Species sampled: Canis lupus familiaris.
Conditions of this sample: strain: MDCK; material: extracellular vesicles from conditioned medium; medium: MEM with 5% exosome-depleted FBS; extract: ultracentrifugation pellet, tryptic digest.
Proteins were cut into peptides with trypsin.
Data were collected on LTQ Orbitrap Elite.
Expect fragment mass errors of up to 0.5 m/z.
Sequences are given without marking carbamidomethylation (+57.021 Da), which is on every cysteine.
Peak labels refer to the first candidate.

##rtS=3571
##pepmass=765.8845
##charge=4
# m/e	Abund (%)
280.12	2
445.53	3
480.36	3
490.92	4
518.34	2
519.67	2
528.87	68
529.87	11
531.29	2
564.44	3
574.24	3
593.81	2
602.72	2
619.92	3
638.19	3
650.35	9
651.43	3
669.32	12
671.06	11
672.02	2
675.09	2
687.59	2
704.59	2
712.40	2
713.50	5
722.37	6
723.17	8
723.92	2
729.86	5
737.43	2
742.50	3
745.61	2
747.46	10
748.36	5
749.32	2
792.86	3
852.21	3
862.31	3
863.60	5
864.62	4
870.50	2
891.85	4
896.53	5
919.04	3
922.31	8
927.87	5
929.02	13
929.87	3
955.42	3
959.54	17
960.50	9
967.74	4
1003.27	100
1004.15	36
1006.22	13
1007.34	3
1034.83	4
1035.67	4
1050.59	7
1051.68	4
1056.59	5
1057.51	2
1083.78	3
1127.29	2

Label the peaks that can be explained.
* 280.12 = b3
* 518.34 = y4
* 528.87 = y10²⁺
* 531.29 = b6
* 669.32 = b24³⁺
* 671.06 = b17-H2O²⁺ or y21³⁺
* 742.50 = b9
* 747.46 = y7
* 748.36 = y7+i
* 852.21 = y17²⁺
* 896.53 = b11
* 929.02 = y19²⁺
* 959.54 = y9
* 960.50 = y9+i
* 1003.27 = b24²⁺
* 1006.22 = y21²⁺
* 1050.59 = b13
* 1056.59 = y10
* 1057.51 = y10+i

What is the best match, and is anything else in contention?
1) AAHPGPGPGPGPGPGPGPRPGPAAPPDGGDETLR - 99%

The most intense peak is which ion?
The ion b24²⁺ accounts for m/z 1003.27: the first 24 residues (AAHPGPGPGPGPGPGPGPRPGPAA), charge 2+.